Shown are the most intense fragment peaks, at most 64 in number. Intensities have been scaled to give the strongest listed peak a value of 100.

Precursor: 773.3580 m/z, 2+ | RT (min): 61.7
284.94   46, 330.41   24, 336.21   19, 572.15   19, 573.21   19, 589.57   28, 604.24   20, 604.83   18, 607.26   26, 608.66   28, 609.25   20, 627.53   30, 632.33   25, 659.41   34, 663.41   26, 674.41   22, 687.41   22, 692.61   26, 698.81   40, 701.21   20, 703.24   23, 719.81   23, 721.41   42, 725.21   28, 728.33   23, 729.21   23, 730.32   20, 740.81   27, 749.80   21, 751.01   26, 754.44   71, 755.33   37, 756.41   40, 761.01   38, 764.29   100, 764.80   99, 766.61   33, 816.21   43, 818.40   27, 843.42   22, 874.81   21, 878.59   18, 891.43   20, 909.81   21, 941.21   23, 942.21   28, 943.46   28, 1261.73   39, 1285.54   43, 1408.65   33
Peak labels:
- b2, 284.94
- b5, 572.15
- y5, 604.24
- y6, 703.24
- b7, 728.33
- precursor-18^2, 764.29
- y7, 818.40
- b8, 843.42
- b9, 942.21
- y12, 1261.73
- y13, 1408.65
Matches:
- HFSAEGVDVVQDDK (confidence 0.90)
Theoretical neutral mass: 1544.7107 Da
Backbone bonds with an ion: 6 of 13
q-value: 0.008
Protein match: NADH:flavin oxidoreductase/NADH oxidase (dsmv_1144, S7VBX6)
Residues: 564-577
Taxon: Desulfococcus multivorans

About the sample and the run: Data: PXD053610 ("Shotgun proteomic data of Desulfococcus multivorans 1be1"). Organism(s): Desulfococcus multivorans DSM 2059. Cell pellets lysed in urea/thiourea buffer, reduced (DTT), alkylated (iodoacetamide), trypsin in-solution digest; nanoLC trap-column with 25 cm C18, 240-min gradient; captive spray ESI, amaZon speed ETD ion trap, positive mode, top-20 MS/MS. Sample details: strain: 1be1 (DSM 2059); material: cells; extract: whole-cell lysate, tryptic digest (soluble proteins, shotgun). Protease used: trypsin. Mass spectrometer: Bruker Daltonics amaZon series. Fragment tolerance: 0.5 m/z.